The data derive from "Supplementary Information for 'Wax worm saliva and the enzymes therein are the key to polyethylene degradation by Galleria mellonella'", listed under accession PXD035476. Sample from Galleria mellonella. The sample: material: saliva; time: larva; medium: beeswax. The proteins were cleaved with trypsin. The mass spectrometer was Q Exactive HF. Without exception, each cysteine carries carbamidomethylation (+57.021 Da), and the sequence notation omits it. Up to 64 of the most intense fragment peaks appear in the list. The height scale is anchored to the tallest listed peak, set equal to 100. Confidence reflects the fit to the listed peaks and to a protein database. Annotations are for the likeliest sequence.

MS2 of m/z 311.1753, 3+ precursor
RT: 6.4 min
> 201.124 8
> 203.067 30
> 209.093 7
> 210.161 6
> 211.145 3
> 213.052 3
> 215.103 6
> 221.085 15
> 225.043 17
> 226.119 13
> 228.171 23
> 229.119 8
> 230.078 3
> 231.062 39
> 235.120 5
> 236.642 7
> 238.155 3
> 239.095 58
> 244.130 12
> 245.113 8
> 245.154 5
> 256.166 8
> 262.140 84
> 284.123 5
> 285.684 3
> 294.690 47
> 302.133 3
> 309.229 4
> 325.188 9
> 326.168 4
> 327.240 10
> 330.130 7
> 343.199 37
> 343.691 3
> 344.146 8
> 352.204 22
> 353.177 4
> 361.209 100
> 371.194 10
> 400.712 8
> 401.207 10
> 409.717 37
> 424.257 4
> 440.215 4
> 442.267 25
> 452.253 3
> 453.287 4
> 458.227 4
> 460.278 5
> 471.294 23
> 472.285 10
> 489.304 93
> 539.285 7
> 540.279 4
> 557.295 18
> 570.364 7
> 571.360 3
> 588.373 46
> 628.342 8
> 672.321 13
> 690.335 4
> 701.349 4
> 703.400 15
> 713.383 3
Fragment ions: a2 (201.12); N(+0.98)D-CO internal (203.07); DV internal (215.10); VK internal (228.17); b2 (229.12); N(+0.98)D internal (231.06); y4-NH3²⁺ (236.64); y2-H2O (244.13); y2-NH3 (245.11); y4²⁺ (245.15); y2 (262.14); y5-H2O²⁺ (285.68); y5²⁺ (294.69); VKV internal (327.24); N(+0.98)DV internal (330.13); y3-H2O (343.20); y6-NH3²⁺ (343.69); b3 (344.15); y6²⁺ (352.20); y3 (361.21); y7-H2O²⁺ (400.71); y7-NH3²⁺ (401.21); y7²⁺ (409.72); DVKV internal (442.27); N(+0.98)DVK internal (458.23); y4-H2O (471.29); y4 (489.30); y5-H2O (570.36); y5 (588.37); y6 (703.40)
Top hit: IN(+0.98)DVKVDK (near certain, 99%)
PTMs: deamidation on N2; Error: +2.0 ppm; Explained intensity: 73%; Bonds covered: 6 of 7; Neutral mass: 930.504 Da; Residues whose order the peaks leave open: D7-K8